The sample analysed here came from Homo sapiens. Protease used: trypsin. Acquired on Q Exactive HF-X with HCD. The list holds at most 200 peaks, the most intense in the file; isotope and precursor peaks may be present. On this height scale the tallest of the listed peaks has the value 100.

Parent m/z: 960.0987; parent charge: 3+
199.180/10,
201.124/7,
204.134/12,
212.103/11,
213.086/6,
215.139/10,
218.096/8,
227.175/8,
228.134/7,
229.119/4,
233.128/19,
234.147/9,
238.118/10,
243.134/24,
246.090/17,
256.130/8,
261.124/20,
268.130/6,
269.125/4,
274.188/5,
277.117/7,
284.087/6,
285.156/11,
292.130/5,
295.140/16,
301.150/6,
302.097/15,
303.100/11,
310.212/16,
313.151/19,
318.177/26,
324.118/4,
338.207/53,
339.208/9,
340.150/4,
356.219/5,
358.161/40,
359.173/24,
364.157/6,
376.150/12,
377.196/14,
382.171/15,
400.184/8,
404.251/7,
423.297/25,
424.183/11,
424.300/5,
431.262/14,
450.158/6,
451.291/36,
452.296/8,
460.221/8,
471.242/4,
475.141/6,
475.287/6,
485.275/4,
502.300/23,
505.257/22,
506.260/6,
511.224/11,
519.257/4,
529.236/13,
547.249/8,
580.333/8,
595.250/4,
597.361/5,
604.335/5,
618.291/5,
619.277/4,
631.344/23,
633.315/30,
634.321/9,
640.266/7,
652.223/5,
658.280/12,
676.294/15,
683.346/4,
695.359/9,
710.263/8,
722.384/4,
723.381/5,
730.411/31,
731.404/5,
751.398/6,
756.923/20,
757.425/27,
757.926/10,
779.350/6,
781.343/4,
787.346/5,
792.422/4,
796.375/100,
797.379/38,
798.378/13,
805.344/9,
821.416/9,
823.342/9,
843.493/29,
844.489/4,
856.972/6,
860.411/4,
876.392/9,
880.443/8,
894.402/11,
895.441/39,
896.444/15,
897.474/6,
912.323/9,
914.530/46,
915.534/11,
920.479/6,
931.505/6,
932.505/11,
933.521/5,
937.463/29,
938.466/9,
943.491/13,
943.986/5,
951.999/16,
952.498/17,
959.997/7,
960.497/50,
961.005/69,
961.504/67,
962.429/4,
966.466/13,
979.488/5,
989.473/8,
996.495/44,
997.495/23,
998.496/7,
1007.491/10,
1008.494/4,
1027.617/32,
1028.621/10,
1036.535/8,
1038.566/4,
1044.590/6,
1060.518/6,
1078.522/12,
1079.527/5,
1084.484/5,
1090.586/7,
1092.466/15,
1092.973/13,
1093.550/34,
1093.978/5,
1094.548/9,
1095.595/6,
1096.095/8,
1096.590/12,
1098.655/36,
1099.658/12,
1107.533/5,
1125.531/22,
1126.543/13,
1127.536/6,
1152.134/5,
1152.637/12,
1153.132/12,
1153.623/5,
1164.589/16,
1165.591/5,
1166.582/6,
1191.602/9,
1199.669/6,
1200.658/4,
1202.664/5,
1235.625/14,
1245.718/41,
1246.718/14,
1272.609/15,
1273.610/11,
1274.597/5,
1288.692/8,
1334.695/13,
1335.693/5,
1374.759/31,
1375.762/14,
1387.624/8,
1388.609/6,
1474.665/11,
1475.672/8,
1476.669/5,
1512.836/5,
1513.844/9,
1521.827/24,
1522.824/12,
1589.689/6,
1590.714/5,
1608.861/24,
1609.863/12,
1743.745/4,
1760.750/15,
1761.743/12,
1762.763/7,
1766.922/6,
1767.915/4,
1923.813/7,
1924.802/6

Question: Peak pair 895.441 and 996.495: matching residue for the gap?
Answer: Subtraction gives 101.054, which matches the residue mass of threonine (T) (101.048).

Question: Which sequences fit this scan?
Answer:
- (-17.03)-QLIIEDPYYGNDSDFETVYQQCVR 99%

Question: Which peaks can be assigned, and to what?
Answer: 274.188 is y2, 377.196 is y3, 505.257 is y4, 633.315 is y5, 796.375 is y6, 895.441 is y7, 996.495 is y8, 1125.531 is y9, 1272.609 is y10, 1387.624 is y11, 1474.665 is y12, 1589.689 is y13, 1760.750 is y15, 1923.813 is y16, 1092.466 is y18²⁺, 338.207 is b3, 451.291 is b4, 580.333 is b5, 695.359 is b6, 792.422 is b7, 779.350 is y6-NH3, 1107.533 is y9-H2O, 1743.745 is y15-NH3, 937.463 is b8-H2O, 310.212 is a3, 423.297 is a4, 340.150 is internal IED-H2O, 356.219 is internal IIE, 358.161 is internal IED, 376.150 is internal DPY, 424.183 is internal PYY, 450.158 is internal YGND, 471.242 is internal IIED, 519.257 is internal VYQQ, 595.250 is internal PYYGN, 339.208 is b3 13C, 424.300 is a4 13C, 452.296 is b4 13C, 506.260 is y4 13C, 634.321 is y5 13C, 797.379 is y6 13C, 798.378 is y6 13C2, 896.444 is y7 13C, 938.466 is b8-H2O 13C, 997.495 is y8 13C, 998.496 is y8 13C2, 1092.973 is y18²⁺ 13C, 1126.543 is y9 13C, 1273.610 is y10 13C, 1475.672 is y12 13C, 1476.669 is y12 13C2, 1761.743 is y15 13C, 1924.802 is y16 13C
Apparently also in the isolation window: GPGTSFEFALAIVEALNGK/2 at m/z 961.01, with 204.134 is y2, 212.103 is b3, 313.151 is b4, 318.177 is y3, 400.184 is b5, 431.262 is y4, 502.300 is y5, 547.249 is b6, 631.344 is y6, 676.294 is b7, 730.411 is y7, 843.493 is y8, 894.402 is b9, 914.530 is y9, 1027.617 is y10, 1078.522 is b11, 1098.655 is y11, 1191.602 is b12, 1245.718 is y12, 1374.759 is y13, 1521.827 is y14, 1608.861 is y15, 1766.922 is y17